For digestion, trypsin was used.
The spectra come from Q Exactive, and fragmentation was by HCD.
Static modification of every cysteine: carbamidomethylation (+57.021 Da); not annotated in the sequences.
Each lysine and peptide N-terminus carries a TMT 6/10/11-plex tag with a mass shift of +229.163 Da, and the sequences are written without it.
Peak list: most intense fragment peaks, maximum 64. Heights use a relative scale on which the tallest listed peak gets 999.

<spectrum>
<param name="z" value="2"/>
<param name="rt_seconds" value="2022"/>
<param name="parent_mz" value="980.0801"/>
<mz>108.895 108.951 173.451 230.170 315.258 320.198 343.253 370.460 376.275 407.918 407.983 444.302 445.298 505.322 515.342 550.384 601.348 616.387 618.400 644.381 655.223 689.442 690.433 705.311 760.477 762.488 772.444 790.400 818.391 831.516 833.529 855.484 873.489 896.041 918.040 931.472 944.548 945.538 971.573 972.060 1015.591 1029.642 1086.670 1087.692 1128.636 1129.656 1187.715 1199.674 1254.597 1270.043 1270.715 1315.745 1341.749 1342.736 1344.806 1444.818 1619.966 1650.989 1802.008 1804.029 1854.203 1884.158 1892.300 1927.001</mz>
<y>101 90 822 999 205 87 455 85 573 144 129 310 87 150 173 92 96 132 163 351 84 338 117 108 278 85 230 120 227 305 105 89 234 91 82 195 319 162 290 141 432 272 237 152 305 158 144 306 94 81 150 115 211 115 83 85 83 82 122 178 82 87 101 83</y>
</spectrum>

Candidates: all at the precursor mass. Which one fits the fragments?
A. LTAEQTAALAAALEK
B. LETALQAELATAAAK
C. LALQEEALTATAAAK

Option A: LTAEQTAALAAALEK. A count of matched b and y ions gives 19 for A, 4 for B and 3 for C.

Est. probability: 99%
Peaks accounted for: 230.170: whole tag, 315.258: a1+, 343.253: b1+, 376.275: y1+, 444.302: b2+, 505.322: y2+, 515.342: b3+, 616.387: a4+, 618.400: y3+, 644.381: b4+, 689.442: y4+, 760.477: y5+, 772.444: b5+, 831.516: y6+, 855.484: b6-H2O+, 873.489: b6+, 971.573: prec-NH3++, 1086.670: y9+, 1128.636: b9+, 1187.715: y10+, 1199.674: b10+, 1270.715: b11+, 1341.749: b12+, 1444.818: y12+